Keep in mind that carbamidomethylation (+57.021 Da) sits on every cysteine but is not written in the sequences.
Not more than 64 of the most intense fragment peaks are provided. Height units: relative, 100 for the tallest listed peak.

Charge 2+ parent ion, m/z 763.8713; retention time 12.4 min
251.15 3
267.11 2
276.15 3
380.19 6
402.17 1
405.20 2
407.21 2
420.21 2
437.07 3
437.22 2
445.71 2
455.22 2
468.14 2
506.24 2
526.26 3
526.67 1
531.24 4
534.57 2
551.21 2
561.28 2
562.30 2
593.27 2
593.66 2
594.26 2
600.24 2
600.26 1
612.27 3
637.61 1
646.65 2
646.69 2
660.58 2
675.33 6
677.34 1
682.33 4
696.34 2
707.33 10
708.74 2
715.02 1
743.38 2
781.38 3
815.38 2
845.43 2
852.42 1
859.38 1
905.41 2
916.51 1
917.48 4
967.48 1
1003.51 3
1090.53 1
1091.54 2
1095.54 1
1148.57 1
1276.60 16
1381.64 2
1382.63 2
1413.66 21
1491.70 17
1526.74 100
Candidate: LHEGSSAVANGVEEK, high
Mods: none | Elemental formula: C63H103N19O25 | Calculated mass: 1525.7372 Da | Mass error: -6.0 ppm | Matched intensity: 67% | Cleavages seen: 11 of 14 | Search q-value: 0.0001 | Source protein: Septin 9 (SEPTIN9, A0A3Q1MB56) | Protein positions: 564-578 | Precursor neutral mass: 1525.728 Da | Residues whose order the peaks leave open: S6-A7, G11-V12, E14-K15
Peak assignments:
ion	m/z
precursor	1526.74
y14	1413.66
y13	1276.60
y14²⁺	707.33
y6	675.33
b3	380.19
b7	682.33
b2	251.15
y10	1003.51
b8	781.38
y2	276.15
b4	437.22
y8	845.43
b5-H2O	506.24
y3	405.20
b6-H2O	593.27
y5	561.28
b9	852.42
y11	1090.53

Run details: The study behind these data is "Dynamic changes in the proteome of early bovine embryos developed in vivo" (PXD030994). Biological source: Bos taurus. Conditions of this sample: strain: Holstein (donor dams); material: pooled embryos; setting: developed in vivo; time: blastocyst. Digest: trypsin. These spectra were measured on timsTOF Pro.